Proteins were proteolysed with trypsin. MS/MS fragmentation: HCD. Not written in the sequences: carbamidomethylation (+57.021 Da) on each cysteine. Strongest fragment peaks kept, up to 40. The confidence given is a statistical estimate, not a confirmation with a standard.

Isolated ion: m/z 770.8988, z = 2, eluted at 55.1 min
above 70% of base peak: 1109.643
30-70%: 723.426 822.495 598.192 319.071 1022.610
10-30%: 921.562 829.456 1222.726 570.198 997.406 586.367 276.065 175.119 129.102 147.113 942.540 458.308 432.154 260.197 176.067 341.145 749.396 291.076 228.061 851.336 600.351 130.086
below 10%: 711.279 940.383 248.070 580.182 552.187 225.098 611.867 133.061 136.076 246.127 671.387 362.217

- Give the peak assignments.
  y1 +R at 175.12; y4 +GLI at 458.31; y5 +Q at 586.37; y6 +H at 723.43; y6++ at 362.22; y7 +V at 822.50; y8 +V at 921.56; y9 +T at 1022.61; y10 +S at 1109.64; y11 +I at 1222.73; y11++ at 611.87; b2 +(carb)-N(deam)C at 319.07; b3 +I at 432.15; a2 at 291.08

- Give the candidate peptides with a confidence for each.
  (carb)-N(deam)CISTVVHQGLIR (prob. 99%)

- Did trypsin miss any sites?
  Zero missed sites.

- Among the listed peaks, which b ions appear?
  b2 and b3.

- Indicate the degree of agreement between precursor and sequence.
  The expected m/z is 770.8987, making the error +0.2 ppm.

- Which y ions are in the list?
  y1, y4, y5, y6, y7, y8, y9, y10 and y11.